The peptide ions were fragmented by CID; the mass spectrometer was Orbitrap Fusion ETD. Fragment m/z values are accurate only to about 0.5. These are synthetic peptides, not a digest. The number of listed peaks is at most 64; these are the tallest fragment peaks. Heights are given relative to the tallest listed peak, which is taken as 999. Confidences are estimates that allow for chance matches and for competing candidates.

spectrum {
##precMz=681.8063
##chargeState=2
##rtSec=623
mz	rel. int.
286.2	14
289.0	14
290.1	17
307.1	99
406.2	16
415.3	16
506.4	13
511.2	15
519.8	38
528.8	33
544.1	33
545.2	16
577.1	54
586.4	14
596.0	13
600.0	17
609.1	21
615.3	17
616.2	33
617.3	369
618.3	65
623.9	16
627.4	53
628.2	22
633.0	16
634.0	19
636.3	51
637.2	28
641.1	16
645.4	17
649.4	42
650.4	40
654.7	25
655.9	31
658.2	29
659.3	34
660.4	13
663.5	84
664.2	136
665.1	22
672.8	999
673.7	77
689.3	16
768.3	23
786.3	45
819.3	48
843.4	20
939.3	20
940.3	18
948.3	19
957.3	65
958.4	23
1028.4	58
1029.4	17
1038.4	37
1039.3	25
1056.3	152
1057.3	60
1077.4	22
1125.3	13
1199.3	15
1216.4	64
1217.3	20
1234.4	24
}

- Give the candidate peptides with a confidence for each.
  EREENQGNVC[+57.0215]K
Confidence in the match: near certain

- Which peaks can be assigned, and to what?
  307.1 [y2+], 544.1 [b4+], 545.2 [b4+ 13C], 577.1 [y5+], 617.3 [y10++], 658.2 [b5+], 672.8 [p-H2O++], 768.3 [b6-H2O+], 786.3 [b6+], 819.3 [y7+], 939.3 [b8-H2O+], 957.3 [b8+], 958.4 [b8+ 13C], 1028.4 [a9+], 1038.4 [b9-H2O+], 1056.3 [b9+], 1057.3 [b9+ 13C], 1077.4 [y9+], 1216.4 [b10+], 1217.3 [b10+ 13C]

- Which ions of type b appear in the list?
  b4, b5, b6, b8, b9 and b10.